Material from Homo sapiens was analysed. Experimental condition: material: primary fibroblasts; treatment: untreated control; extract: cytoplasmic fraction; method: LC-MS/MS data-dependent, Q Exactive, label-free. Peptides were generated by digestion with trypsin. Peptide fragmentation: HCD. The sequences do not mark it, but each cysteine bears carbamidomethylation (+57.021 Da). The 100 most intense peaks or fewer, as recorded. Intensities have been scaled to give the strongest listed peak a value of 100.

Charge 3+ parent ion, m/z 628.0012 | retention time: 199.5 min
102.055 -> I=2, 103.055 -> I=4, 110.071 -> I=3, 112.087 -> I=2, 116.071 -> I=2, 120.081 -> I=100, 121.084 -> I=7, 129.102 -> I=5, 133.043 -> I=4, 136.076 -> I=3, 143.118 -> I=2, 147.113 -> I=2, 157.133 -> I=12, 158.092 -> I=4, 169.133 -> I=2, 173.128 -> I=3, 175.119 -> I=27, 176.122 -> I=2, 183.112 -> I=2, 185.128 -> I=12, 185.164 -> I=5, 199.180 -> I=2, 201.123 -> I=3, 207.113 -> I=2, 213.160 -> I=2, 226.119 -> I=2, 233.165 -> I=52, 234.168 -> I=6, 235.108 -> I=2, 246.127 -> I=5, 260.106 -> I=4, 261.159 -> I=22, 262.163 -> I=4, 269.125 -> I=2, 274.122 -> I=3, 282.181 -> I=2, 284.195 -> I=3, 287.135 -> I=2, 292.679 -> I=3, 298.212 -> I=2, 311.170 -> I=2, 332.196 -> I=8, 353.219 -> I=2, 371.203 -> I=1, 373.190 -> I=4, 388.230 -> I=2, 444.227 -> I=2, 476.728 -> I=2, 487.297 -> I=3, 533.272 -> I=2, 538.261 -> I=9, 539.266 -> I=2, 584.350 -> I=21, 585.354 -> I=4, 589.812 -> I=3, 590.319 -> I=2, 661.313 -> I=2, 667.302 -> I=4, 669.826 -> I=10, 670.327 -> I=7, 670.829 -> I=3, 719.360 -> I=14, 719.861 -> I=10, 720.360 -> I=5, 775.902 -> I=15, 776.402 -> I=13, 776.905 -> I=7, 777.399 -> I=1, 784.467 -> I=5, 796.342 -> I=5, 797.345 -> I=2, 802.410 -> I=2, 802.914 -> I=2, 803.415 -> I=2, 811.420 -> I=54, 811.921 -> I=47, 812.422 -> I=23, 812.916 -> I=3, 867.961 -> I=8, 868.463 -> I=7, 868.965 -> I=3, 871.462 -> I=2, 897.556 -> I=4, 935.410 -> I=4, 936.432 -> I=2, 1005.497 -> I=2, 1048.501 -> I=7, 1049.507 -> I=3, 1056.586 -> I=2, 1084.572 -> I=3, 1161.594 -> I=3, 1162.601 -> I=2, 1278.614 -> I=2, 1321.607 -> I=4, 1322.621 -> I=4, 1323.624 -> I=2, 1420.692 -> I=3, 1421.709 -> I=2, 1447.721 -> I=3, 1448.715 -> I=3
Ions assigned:
mz,ion
175.119,y1
226.119,y3++
538.261,y4
667.302,y5
796.342,y6
476.728,y7++
533.272,y8++
589.812,y9++
669.826,y10++
719.360,y11++
775.902,y12++
811.420,y13++
867.961,y14++
261.159,b2
332.196,b3
158.092,y1-NH3
287.135,y2-NH3
1048.501,y8-NH3
1161.594,y9-NH3
1321.607,y10-NH3
661.313,y10-NH3++
1420.692,y11-NH3
802.410,y13-H2O++
802.914,y13-NH3++
233.165,a2
157.133,internal LA-CO
185.128,internal LA
185.164,internal LV-CO
207.113,internal SF-CO
213.160,internal LV
235.108,internal SF
246.127,internal CI-CO
260.106,internal VC
274.122,internal CI
284.195,internal ALV
298.212,internal LAL
373.190,internal LVC
444.227,internal ALVC
102.055,E immonium
112.087,R-NH3 immonium
120.081,F immonium
133.043,C(cam) immonium
121.084,F immonium M+1
176.122,y1 M+1
234.168,a2 M+1
262.163,b2 M+1
539.266,y4 M+1
590.319,y9++ M+1
670.327,y10++ M+1
670.829,y10++ M+2
719.861,y11++ M+1
720.360,y11++ M+2
776.402,y12++ M+1
776.905,y12++ M+2
797.345,y6 M+1
803.415,y13-NH3++ M+1
811.921,y13++ M+1
812.422,y13++ M+2
868.463,y14++ M+1
868.965,y14++ M+2
1049.507,y8-NH3 M+1
1162.601,y9-NH3 M+1
1322.621,y10-NH3 M+1
1323.624,y10-NH3 M+2
Top hit: FLALVCILREESFER, 0.99
Mods: only the fixed ones; Chemical formula: C85H136N22O24S; Error: -0.0 ppm; Matched intensity: 84%; Cleavages seen: 13 of 14; Protein match: Ras-related GTP-binding protein C (RRAGC, Q9HB90)